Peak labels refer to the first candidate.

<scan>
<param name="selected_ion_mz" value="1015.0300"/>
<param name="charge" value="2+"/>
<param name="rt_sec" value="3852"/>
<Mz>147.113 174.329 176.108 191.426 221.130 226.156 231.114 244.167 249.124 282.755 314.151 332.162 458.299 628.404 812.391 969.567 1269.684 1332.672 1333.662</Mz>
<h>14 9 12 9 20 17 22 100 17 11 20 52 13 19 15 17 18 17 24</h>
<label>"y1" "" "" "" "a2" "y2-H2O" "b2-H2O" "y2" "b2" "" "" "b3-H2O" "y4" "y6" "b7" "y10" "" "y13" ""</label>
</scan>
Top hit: FTTFSIDM[Oxidation]TGGNIGITIPK
Confidence: 0.90
Chemical formula: C91H145N21O29S; Monoisotopic mass: 2028.0238 Da; Intensity explained: 76%; Bonds covered: 8 of 18; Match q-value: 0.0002; Protein match: Leucine-rich repeat-containing protein (DDB_G0293920, Q54B43); Position in protein: 86-104; Organism: Dictyostelium discoideum; Precursor neutral mass: 2028.045 Da; Order not shown by the fragments: F1-T2, T3-I6, M8-T9, G10-I13, G14-I15, T16-I17

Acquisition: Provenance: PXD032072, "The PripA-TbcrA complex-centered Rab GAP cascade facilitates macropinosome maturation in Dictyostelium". Sample origin: Dictyostelium discoideum. Proteins were subjected to digestion with trypsin. MS2 spectra: HCD, acquired on Q Exactive.